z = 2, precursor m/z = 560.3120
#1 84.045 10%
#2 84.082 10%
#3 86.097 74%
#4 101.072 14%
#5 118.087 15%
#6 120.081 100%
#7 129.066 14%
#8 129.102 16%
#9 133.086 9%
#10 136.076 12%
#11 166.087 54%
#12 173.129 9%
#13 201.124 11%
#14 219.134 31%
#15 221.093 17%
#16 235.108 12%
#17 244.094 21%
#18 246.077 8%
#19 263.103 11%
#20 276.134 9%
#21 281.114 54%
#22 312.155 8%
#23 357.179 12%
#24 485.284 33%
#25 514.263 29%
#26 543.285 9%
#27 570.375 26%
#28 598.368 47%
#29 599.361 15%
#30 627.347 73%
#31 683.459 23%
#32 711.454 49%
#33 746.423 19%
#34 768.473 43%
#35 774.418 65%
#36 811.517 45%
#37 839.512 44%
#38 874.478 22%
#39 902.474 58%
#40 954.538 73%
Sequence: RTVQILGADF, almost certain, 99%
Modifications: none; Theoretical neutral mass: 1118.6084 Da; Precursor mass error: +0.9 ppm; Cleavages seen: 6 of 9; Protein match: Tartrate-resistant acid phosphatase type 5 (ACP5, P13686); Position in protein: 56-65; Protein's organism: Homo sapiens
Peak labels: 84.05 imm. Q-NH3, 86.10 imm. L/I, 101.07 imm. Q, 120.08 imm. F, 129.07 int. GA, 166.09 y1, 173.13 int. TV-CO, 201.12 int. TV, 244.09 int. GAD, 263.10 y2-H2O, 281.11 y2, 357.18 int. LGAD, 485.28 b4, 570.38 a5, 598.37 b5, 683.46 a6, 711.45 b6, 768.47 b7, 811.52 a8, 839.51 b8, 954.54 b9

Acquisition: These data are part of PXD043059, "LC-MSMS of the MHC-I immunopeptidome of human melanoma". This one is from Homo sapiens. Enzyme field: none; sample not digested. The data come from orbitrap.